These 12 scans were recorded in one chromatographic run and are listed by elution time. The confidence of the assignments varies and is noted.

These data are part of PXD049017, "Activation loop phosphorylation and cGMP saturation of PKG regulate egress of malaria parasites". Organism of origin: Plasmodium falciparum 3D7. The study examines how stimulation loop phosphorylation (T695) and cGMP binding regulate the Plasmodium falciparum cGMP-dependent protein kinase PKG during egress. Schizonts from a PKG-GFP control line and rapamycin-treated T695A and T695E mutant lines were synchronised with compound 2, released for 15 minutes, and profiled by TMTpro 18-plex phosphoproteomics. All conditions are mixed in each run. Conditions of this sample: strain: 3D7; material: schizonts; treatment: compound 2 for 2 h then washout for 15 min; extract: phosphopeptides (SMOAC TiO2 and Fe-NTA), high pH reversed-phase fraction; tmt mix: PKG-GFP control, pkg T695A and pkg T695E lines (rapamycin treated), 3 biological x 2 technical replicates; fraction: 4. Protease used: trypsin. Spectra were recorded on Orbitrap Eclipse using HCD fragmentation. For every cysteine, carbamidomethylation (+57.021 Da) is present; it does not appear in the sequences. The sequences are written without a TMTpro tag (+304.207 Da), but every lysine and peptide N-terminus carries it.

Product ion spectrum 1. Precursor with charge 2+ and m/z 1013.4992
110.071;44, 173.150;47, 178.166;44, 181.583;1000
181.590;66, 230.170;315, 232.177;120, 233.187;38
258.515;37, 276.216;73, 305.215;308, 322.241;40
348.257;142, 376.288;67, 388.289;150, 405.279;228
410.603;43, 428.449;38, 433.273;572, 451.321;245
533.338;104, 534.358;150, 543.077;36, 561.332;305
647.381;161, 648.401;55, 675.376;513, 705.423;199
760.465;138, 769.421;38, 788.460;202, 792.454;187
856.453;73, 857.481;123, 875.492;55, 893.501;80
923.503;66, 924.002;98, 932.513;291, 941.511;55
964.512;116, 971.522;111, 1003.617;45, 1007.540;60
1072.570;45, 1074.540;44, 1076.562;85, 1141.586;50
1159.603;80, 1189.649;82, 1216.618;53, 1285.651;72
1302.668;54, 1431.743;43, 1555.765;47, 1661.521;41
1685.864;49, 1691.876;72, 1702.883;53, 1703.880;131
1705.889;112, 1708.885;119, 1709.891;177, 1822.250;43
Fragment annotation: {"451.321": "y1 +K", "769.421": "y4 +GNM[+15.9949]", "856.453": "y5 +S", "433.273": "b1 +Q", "561.332": "b2 +Q", "675.376": "b3 +N", "788.460": "b4 +I", "875.492": "b5 +S", "534.358": "y2-CH4SO", "648.401": "y3-CH4SO", "705.423": "y4-CH4SO", "792.454": "y5-CH4SO", "857.481": "b5-H2O", "971.522": "b6-H2O", "1072.570": "b7-H3PO4", "1159.603": "b8-H3PO4", "1216.618": "b9-H3PO4", "405.279": "a1", "533.338": "a2", "647.381": "a3", "760.465": "a4", "964.512": "precursor-H3PO4++", "305.215": "whole tag"}
Candidate: QQNISNT[+79.9663]SGNM[+15.9949]K
Reliability: likely, 75%
Alternative assignments: QQNIS[+79.9663]NTSGNM[+15.9949]K (long shot, 20%)
These differ only in where the modification sits.

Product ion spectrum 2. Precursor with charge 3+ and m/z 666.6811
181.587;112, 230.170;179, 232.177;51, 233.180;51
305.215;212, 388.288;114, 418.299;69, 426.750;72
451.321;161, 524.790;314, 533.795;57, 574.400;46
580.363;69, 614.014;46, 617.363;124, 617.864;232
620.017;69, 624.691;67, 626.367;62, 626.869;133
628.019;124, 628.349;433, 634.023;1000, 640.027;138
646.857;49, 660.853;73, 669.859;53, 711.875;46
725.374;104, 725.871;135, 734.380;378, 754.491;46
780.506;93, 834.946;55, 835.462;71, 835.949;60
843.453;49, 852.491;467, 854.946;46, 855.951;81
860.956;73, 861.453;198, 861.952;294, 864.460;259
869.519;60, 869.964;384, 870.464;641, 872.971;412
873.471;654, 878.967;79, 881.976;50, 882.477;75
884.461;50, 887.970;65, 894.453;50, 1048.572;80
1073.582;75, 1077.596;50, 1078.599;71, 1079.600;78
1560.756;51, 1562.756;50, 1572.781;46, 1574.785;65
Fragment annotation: {"451.321": "y1 +K", "580.363": "y2 +E", "418.299": "b1 +I", "574.400": "b2 +R", "852.491": "b4 +YD", "426.750": "b4++", "1048.572": "y6-H3PO4", "524.790": "y6-H3PO4++", "835.462": "b4-NH3", "660.853": "b8-H3PO4++", "725.374": "b9-H3PO4++", "634.023": "precursor-H3PO4+++", "305.215": "whole tag", "725.871": "b9-H3PO4++ 13C"}
Candidate: IRYDS[+79.9663]RNEEK
Reliability: near certain, 99%
PTMs: phosphorylation on S5
Intensity explained: 30%

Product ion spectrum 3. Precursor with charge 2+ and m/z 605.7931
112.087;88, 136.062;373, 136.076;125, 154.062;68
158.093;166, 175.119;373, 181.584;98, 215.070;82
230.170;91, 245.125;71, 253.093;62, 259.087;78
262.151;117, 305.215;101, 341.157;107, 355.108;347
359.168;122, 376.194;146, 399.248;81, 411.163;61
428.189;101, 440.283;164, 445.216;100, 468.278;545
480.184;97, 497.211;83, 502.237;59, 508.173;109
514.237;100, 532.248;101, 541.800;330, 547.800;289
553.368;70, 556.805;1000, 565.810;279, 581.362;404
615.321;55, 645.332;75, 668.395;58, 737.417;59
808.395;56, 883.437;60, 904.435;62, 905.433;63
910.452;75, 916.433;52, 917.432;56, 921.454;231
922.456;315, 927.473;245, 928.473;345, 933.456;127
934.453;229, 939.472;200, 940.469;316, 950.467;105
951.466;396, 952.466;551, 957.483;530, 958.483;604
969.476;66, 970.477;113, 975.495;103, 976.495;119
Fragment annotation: {"175.119": "y1 +R", "262.151": "y2 +S", "376.194": "y3 +N", "468.278": "b1 +Y", "581.362": "b2 +L", "668.395": "b3 +S", "158.093": "y1-NH3", "245.125": "y2-NH3", "359.168": "y3-NH3", "445.216": "y4-H3PO4", "532.248": "y5-H3PO4", "645.332": "y6-H3PO4", "737.417": "b4-H3PO4", "440.283": "a1", "553.368": "a2", "556.805": "precursor-H3PO4++", "112.087": "immonium R-NH3", "136.076": "immonium Y", "305.215": "whole tag"}
Candidate: YLSS[+79.9663]NSR
Reliability: very likely, 95%
PTMs: phosphorylation on S4
Intensity explained: 33%

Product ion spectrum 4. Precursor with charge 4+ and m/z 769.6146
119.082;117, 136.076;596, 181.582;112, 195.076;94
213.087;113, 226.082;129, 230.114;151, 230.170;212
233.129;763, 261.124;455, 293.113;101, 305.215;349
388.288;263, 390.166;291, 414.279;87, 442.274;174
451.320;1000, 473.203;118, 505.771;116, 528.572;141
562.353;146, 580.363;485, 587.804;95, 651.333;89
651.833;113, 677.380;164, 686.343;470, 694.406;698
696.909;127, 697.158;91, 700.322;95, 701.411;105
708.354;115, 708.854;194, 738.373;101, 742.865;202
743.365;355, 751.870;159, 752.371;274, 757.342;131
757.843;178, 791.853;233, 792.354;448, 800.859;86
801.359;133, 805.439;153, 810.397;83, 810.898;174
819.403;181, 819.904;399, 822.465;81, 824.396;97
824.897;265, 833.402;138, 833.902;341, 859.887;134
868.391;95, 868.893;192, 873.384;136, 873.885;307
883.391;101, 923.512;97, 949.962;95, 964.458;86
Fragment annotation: {"451.320": "y1 +K", "580.363": "y2 +E", "694.406": "y3 +N", "822.465": "y4 +Q", "923.512": "y5 +T", "738.373": "y9++", "442.274": "b1 +H", "686.343": "b3 +ED", "700.322": "b8++", "757.342": "b9++ +N", "800.859": "b10++ +S", "562.353": "y2-H2O", "677.380": "y3-NH3", "805.439": "y4-NH3", "505.771": "b6-H3PO4++", "651.333": "b8-H3PO4++", "708.354": "b9-H3PO4++", "751.870": "b10-H3PO4++", "791.853": "b10-H2O++", "833.402": "b11-H3PO4++", "873.384": "b11-H2O++", "873.885": "b11-NH3++", "414.279": "a1", "230.114": "TQ internal", "233.129": "YP-CO internal", "261.124": "YP internal", "293.113": "YE internal", "390.166": "PYE internal", "473.203": "ETQN internal", "136.076": "immonium Y", "305.215": "whole tag", "651.833": "b8-H3PO4++ 13C", "708.854": "b9-H3PO4++ 13C", "752.371": "b10-H3PO4++ 13C", "757.843": "b9++ 13C", "801.359": "b10++ 13C"}
Candidate: HEDVRS[+79.9663]YQNSYPYETQNEK
Reliability: near certain, 99%
PTMs: phosphorylation on S6
Intensity explained: 65%

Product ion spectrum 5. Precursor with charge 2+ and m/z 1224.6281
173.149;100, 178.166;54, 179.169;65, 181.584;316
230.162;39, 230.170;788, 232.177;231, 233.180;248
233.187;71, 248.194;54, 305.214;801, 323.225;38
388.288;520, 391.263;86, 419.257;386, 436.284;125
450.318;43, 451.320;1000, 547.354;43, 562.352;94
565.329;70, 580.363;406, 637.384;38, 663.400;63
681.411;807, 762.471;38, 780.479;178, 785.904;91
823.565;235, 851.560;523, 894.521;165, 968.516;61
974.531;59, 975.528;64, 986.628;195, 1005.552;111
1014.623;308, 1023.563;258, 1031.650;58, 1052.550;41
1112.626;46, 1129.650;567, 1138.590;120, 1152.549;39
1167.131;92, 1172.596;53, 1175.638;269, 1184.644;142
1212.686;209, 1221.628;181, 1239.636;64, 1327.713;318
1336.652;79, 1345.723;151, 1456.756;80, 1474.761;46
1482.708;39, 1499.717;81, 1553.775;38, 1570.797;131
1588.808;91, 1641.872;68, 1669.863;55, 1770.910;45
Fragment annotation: {"451.320": "y1 +K", "580.363": "y2 +E", "681.411": "y3 +T", "780.479": "y4 +V", "894.521": "y5 +N", "1023.563": "y6 +E", "1138.590": "y7 +D", "419.257": "b1 +N", "851.560": "b2 +K", "1014.623": "b3 +Y", "1129.650": "b4 +D", "562.352": "y2-H2O", "663.400": "y3-H2O", "762.471": "y4-H2O", "1005.552": "y6-H2O", "1221.628": "y8-H3PO4", "1336.652": "y9-H3PO4", "1499.717": "y10-H3PO4", "1112.626": "b4-NH3", "1212.686": "b5-H3PO4", "1327.713": "b6-H3PO4", "1456.756": "b7-H3PO4", "1570.797": "b8-H3PO4", "785.904": "b8-H3PO4++", "1669.863": "b9-H3PO4", "1770.910": "b10-H3PO4", "391.263": "a1", "823.565": "a2", "986.628": "a3", "1175.638": "precursor-H3PO4++", "305.214": "whole tag"}
Candidate: NKYDT[+79.9663]DENVTEK
Reliability: near certain, 99%
PTMs: phosphorylation on T5
Intensity explained: 67%

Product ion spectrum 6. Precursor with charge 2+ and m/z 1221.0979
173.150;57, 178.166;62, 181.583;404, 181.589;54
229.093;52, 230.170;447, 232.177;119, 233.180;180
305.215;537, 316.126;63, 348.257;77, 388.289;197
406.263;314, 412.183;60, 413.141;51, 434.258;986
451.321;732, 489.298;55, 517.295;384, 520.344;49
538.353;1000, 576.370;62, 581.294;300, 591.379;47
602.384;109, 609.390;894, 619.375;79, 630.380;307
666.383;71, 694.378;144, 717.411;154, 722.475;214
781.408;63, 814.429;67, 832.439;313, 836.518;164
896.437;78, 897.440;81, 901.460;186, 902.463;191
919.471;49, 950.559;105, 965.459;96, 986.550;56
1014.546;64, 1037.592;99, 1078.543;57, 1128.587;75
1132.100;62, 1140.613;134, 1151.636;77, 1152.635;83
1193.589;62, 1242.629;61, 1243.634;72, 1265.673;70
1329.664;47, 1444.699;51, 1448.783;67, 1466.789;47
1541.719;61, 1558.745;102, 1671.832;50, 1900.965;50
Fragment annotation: {"451.321": "y1 +K", "538.353": "y2 +S", "609.390": "y3 +A", "722.475": "y4 +I", "836.518": "y5 +N", "950.559": "y6 +N", "1037.592": "y7 +S", "1151.636": "y8 +N", "1265.673": "y9 +N", "434.258": "b1 +E", "581.294": "b2 +M[+15.9949]", "694.378": "b3 +L", "781.408": "b4 +S", "896.437": "b5 +D", "520.344": "y2-H2O", "591.379": "y3-H2O", "517.295": "b2-CH4SO", "630.380": "b3-CH4SO", "717.411": "b4-CH4SO", "832.439": "b5-CH4SO", "965.459": "b6-H3PO4", "1078.543": "b7-H3PO4", "406.263": "a1", "666.383": "a3", "229.093": "NN internal", "316.126": "NNS internal", "305.215": "whole tag", "897.440": "b5 13C", "1152.635": "y8 13C"}
Candidate: EM[+15.9949]LSDS[+79.9663]LNNSNNIASK
Reliability: near certain, 98%
PTMs: oxidation on M2 and phosphorylation on S6
Intensity explained: 68%

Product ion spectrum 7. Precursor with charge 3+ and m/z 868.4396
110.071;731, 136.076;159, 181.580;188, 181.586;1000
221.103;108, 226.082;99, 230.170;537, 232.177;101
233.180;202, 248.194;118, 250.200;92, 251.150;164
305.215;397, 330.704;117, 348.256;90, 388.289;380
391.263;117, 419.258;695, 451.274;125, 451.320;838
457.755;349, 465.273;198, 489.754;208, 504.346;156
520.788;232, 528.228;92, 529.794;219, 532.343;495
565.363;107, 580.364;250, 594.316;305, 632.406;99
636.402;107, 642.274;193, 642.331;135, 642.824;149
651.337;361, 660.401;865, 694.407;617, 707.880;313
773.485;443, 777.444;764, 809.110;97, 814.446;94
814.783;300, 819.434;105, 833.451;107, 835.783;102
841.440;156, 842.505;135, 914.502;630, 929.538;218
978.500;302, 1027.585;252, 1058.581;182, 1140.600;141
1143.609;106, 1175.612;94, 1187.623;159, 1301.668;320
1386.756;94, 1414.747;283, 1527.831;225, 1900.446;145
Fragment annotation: {"451.320": "y1 +K", "580.364": "y2 +E", "694.407": "y3 +N", "841.440": "y4 +M[+15.9949]", "978.500": "y5 +H", "489.754": "y5++", "419.258": "b1 +N", "532.343": "b2 +L", "660.401": "b3 +Q", "773.485": "b4 +L", "777.444": "y4-CH4SO", "914.502": "y5-CH4SO", "457.755": "y5-CH4SO++", "1027.585": "y6-CH4SO", "842.505": "b5-H3PO4", "929.538": "b6-H3PO4", "1058.581": "b7-H3PO4", "1187.623": "b8-H3PO4", "1301.668": "b9-H3PO4", "1414.747": "b10-H3PO4", "1527.831": "b11-H3PO4", "391.263": "a1", "504.346": "a2", "632.406": "a3", "835.783": "precursor-H3PO4+++", "251.150": "IH internal", "110.071": "immonium H", "305.215": "whole tag"}
Candidate: NLQLS[+79.9663]SEENIIHM[+15.9949]NEK
Reliability: toss-up, 55%
Alternative assignments: NLQLSS[+79.9663]EENIIHM[+15.9949]NEK (toss-up, 40%)
These differ only in where the modification sits.

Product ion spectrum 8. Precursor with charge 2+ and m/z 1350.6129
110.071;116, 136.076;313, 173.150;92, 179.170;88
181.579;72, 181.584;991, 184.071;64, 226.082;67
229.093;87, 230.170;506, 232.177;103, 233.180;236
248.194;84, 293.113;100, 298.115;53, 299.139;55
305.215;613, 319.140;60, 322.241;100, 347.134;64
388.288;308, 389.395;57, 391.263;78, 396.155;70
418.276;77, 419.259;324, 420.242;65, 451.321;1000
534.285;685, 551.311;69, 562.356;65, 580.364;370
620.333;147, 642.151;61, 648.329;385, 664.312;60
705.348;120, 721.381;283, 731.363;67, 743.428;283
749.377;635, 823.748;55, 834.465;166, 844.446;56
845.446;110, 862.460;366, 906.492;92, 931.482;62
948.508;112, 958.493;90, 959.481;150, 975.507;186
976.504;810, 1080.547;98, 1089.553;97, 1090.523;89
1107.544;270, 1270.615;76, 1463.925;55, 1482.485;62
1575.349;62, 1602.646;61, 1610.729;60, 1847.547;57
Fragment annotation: {"451.321": "y1 +K", "580.364": "y2 +E", "743.428": "y3 +Y", "906.492": "y4 +Y", "419.259": "b1 +N", "534.285": "b2 +D", "648.329": "b3 +N", "749.377": "b4 +T", "862.460": "b5 +L", "976.504": "b6 +N", "1107.544": "b7 +M", "1270.615": "b8 +Y", "562.356": "y2-H2O", "975.507": "y5-H3PO4", "731.363": "b4-H2O", "844.446": "b5-H2O", "958.493": "b6-H2O", "959.481": "b6-NH3", "1090.523": "b7-NH3", "391.263": "a1", "620.333": "a3", "721.381": "a4", "834.465": "a5", "948.508": "a6", "229.093": "NN internal", "293.113": "YE internal", "136.076": "immonium Y", "305.215": "whole tag"}
Candidate: NDNTLNMYENNS[+79.9663]YYEK
Reliability: near certain, 99%
PTMs: phosphorylation on S12
Intensity explained: 64%

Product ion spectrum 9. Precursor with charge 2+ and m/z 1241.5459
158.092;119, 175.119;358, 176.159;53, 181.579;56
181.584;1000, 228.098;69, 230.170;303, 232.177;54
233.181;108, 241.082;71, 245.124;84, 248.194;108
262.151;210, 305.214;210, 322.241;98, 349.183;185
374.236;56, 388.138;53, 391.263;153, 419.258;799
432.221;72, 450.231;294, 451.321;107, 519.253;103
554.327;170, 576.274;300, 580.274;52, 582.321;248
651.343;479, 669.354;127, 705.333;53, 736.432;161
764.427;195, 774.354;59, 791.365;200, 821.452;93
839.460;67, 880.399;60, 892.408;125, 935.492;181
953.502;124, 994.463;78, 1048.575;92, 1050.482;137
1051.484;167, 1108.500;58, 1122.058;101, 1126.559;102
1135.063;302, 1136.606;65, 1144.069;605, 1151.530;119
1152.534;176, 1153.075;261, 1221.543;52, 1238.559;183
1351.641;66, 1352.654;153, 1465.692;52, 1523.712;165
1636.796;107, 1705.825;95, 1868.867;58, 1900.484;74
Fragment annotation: {"175.119": "y1 +R", "262.151": "y2 +S", "349.183": "y3 +S", "450.231": "y4 +T", "419.258": "b1 +N", "582.321": "b2 +Y", "158.092": "y1-NH3", "245.124": "y2-NH3", "432.221": "y4-H2O", "519.253": "y5-H3PO4", "576.274": "y6-H3PO4", "791.365": "y8-H3PO4", "892.408": "y9-H3PO4", "1050.482": "y11-H3PO4", "1151.530": "y12-H3PO4", "1238.559": "y13-H3PO4", "1351.641": "y14-H3PO4", "1465.692": "y15-H3PO4", "651.343": "b3-H3PO4", "764.427": "b4-H3PO4", "821.452": "b5-H3PO4", "935.492": "b6-H3PO4", "1048.575": "b7-H3PO4", "391.263": "a1", "554.327": "a2", "305.214": "whole tag", "1051.484": "y11-H3PO4 13C"}
Candidate: NYS[+79.9663]LGNLSTGTTSQGS[+79.9663]TSSR
Reliability: very likely, 85%
Alternative assignments: NYS[+79.9663]LGNLSTGTTSQGST[+79.9663]SSR (long shot, 10%)
These differ only in where the modification sits.
PTMs: phosphorylation on S3 and phosphorylation on S16
Intensity explained: 50%

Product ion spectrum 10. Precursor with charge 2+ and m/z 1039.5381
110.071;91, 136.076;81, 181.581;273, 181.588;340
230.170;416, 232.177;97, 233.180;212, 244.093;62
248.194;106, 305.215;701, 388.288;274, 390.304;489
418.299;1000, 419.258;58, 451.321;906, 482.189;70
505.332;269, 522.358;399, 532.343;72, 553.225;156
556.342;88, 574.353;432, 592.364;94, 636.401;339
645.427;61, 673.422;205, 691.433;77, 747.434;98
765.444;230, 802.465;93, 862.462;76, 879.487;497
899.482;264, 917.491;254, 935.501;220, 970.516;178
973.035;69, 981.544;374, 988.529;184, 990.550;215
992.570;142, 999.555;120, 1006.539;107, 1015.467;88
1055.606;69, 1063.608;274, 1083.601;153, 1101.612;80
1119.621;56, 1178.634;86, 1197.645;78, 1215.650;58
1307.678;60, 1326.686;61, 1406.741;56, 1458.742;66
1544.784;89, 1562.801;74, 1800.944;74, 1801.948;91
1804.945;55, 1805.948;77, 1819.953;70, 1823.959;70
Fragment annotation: {"451.321": "y1 +K", "522.358": "y2 +A", "636.401": "y3 +N", "765.444": "y4 +E", "879.487": "y5 +N", "992.570": "y6 +I", "1063.608": "y7 +A", "1178.634": "y8 +D", "1307.678": "y9 +E", "1406.741": "y10 +V", "418.299": "b1 +L", "505.332": "b2 +S", "1015.467": "b6", "747.434": "y4-H2O", "862.462": "y5-NH3", "1562.801": "y12-H3PO4", "574.353": "b3-H3PO4", "673.422": "b4-H3PO4", "802.465": "b5-H3PO4", "917.491": "b6-H3PO4", "988.529": "b7-H3PO4", "1101.612": "b8-H3PO4", "1215.650": "b9-H3PO4", "1458.742": "b11-H3PO4", "390.304": "a1", "990.550": "precursor-H3PO4++", "244.093": "NE internal", "305.215": "whole tag"}
Candidate: LSS[+79.9663]VEDAINENAK
Reliability: near certain, 99%
PTMs: phosphorylation on S3
Intensity explained: 61%

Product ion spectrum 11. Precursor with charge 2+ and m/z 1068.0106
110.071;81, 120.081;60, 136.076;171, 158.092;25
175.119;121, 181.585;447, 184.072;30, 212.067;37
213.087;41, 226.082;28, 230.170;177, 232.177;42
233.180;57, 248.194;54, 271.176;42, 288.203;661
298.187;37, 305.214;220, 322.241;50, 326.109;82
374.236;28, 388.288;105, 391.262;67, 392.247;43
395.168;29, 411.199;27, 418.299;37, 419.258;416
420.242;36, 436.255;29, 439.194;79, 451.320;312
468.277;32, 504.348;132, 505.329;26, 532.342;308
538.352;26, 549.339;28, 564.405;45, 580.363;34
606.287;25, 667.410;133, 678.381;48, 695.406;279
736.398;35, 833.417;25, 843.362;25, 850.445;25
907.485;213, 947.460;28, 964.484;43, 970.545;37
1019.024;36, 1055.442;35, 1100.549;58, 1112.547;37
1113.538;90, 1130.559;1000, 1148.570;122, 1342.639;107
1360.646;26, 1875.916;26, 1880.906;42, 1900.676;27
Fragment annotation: {"175.119": "y1 +R", "288.203": "y2 +L", "736.398": "y6", "850.445": "y7 +N", "964.484": "y8 +N", "419.258": "b1 +N", "532.342": "b2 +L", "695.406": "b3 +Y", "907.485": "b5 +PD", "158.092": "y1-NH3", "271.176": "y2-NH3", "606.287": "y5-NH3", "833.417": "y7-NH3", "947.460": "y8-NH3", "1130.559": "y10-H3PO4", "1342.639": "y12-H3PO4", "678.381": "b3-NH3", "391.262": "a1", "504.348": "a2", "667.410": "a3", "1019.024": "precursor-H3PO4++", "213.087": "PD internal", "136.076": "immonium Y", "305.214": "whole tag"}
Candidate: NLYPDPS[+79.9663]NNLYGDLR
Reliability: near certain, 99%
PTMs: phosphorylation on S7
Intensity explained: 62%

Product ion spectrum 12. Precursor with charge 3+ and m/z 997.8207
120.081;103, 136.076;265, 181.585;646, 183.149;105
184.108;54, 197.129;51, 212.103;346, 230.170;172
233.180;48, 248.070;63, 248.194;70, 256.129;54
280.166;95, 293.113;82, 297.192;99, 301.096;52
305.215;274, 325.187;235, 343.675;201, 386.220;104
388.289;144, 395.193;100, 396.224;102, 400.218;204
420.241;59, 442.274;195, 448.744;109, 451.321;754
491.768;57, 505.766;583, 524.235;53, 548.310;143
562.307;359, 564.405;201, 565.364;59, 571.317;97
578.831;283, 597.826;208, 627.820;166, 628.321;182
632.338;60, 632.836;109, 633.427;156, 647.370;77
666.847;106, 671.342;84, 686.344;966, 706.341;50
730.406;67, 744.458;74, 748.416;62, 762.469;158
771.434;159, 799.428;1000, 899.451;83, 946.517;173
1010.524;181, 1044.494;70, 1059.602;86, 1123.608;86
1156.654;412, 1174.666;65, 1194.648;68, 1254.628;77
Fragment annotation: {"451.321": "y1 +K", "564.405": "y2 +L", "442.274": "b1 +H", "571.317": "b2 +E", "686.344": "b3 +D", "343.675": "b3++", "799.428": "b4 +I", "400.218": "b4++", "448.744": "b5++ +P", "1010.524": "b6 +N", "505.766": "b6++", "1123.608": "b7 +I", "562.307": "b7++", "1194.648": "b8 +A", "597.826": "b8++", "633.427": "y3-H3PO4", "762.469": "y4-H3PO4", "1044.494": "y6-H3PO4", "1254.628": "y8-H3PO4", "627.820": "y8-H3PO4++", "632.338": "b9-H2O++", "771.434": "a4", "184.108": "PN-CO internal", "197.129": "VP internal", "212.103": "PN internal", "248.070": "SC internal", "325.187": "IPN internal", "396.224": "PNIA internal", "305.215": "whole tag", "628.321": "y8-H3PO4++ 13C"}
Candidate: HEDIPNIASCVVPLS[+79.9663]DES[+79.9663]LK
Reliability: toss-up, 55%
Alternative assignments: HEDIPNIAS[+79.9663]CVVPLSDES[+79.9663]LK (toss-up, 40%)
These differ only in where the modification sits.